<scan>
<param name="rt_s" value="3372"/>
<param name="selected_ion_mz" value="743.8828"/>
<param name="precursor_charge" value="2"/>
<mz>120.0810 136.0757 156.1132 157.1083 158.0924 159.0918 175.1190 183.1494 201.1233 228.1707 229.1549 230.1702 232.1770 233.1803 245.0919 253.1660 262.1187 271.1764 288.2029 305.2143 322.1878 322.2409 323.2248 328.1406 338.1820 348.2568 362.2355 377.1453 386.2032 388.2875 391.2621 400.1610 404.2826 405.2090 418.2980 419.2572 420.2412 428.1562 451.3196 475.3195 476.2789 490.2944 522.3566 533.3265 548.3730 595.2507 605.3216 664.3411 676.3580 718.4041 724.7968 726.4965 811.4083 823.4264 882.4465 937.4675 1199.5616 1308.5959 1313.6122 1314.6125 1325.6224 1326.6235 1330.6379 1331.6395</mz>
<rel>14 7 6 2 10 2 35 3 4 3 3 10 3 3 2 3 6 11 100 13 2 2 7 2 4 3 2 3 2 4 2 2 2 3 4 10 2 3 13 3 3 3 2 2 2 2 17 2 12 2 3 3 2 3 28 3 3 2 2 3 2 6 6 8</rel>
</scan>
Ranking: {"[TMTpro]-NADAFNFDLR": 0.99}
PTMs: a TMTpro tag on the N-terminus
Chemical formula: C60[13C]7H100N16[15N]2O20
Explained intensity: 65%
Cleavages seen: 8 of 9
Labelled peaks: 175.1190 y1 | 288.2029 y2 | 664.3411 y5 | 811.4083 y6 | 882.4465 y7 | 419.2572 b1 | 490.2944 b2 | 605.3216 b3 | 676.3580 b4 | 823.4264 b5 | 937.4675 b6 | 1199.5616 b8 | 157.1083 y1-H2O | 158.0924 y1-NH3 | 271.1764 y2-NH3 | 386.2032 y3-NH3 | 391.2621 a1 | 262.1187 int FN | 377.1453 int NFD | 120.0810 F immonium | 305.2143 cleaved tag

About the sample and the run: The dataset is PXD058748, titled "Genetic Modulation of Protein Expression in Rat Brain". Organism of origin: Rattus norvegicus. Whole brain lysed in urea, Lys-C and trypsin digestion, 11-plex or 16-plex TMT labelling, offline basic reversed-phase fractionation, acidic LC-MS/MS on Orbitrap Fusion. The sample: material: whole brain. Protein digestion was performed with trypsin. Instrument = Orbitrap Fusion; fragmentation = HCD.